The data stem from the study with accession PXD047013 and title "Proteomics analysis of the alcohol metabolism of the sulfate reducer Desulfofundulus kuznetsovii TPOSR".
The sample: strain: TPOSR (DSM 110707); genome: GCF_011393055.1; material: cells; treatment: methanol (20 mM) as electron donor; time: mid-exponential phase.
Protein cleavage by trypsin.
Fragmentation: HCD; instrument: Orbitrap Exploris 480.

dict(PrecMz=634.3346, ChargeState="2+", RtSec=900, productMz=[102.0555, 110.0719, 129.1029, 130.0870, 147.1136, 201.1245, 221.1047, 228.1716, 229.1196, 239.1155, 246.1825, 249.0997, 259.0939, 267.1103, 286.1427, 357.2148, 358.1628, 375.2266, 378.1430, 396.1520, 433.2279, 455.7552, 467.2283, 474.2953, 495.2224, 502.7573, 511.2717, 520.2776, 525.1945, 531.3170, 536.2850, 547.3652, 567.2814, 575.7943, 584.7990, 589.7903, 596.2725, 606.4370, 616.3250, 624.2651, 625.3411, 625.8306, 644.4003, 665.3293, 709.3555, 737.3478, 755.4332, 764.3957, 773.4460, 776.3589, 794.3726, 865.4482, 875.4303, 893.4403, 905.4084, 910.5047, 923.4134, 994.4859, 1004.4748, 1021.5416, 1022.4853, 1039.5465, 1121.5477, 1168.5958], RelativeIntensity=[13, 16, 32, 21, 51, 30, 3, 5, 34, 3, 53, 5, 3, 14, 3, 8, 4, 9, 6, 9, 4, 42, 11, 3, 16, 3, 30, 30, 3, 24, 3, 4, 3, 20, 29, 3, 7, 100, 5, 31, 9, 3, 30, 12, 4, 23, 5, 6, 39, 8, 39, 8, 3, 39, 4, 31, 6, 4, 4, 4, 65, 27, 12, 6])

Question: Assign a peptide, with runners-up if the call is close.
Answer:
#1 VEEHELGVEVK: 0.99

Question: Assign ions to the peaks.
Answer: {"102.0555": "immonium E", "110.0719": "immonium H", "129.1029": "y1-H2O", "130.0870": "y1-NH3", "147.1136": "y1", "201.1245": "a2", "228.1716": "y2-H2O", "229.1196": "b2", "239.1155": "EH-CO internal", "246.1825": "y2", "249.0997": "EH-H2O internal", "259.0939": "EE internal", "267.1103": "EH internal", "286.1427": "GVE internal", "357.2148": "y3-H2O", "358.1628": "b3", "375.2266": "y3", "378.1430": "EEH-H2O internal", "396.1520": "EEH internal", "455.7552": "y8^2", "467.2283": "a4", "474.2953": "y4", "495.2224": "b4", "511.2717": "y9-H2O^2", "520.2776": "y9^2", "525.1945": "EEHE internal", "531.3170": "y5", "575.7943": "y10-H2O^2", "584.7990": "y10^2", "596.2725": "a5", "624.2651": "b5", "644.4003": "y6", "709.3555": "a6", "737.3478": "b6", "755.4332": "y7-H2O", "773.4460": "y7", "776.3589": "b7-H2O", "794.3726": "b7", "865.4482": "a8", "875.4303": "b8-H2O", "893.4403": "b8", "910.5047": "y8", "994.4859": "a9", "1004.4748": "b9-H2O", "1021.5416": "y9-H2O", "1022.4853": "b9", "1039.5465": "y9", "1121.5477": "b10", "1168.5958": "y10"}

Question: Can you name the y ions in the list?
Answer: y1, y2, y3, y4, y5, y6, y7, y8, y9 and y10.

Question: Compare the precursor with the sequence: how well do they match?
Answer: m/z calculated: 634.3301. Resulting error: +7.1 ppm.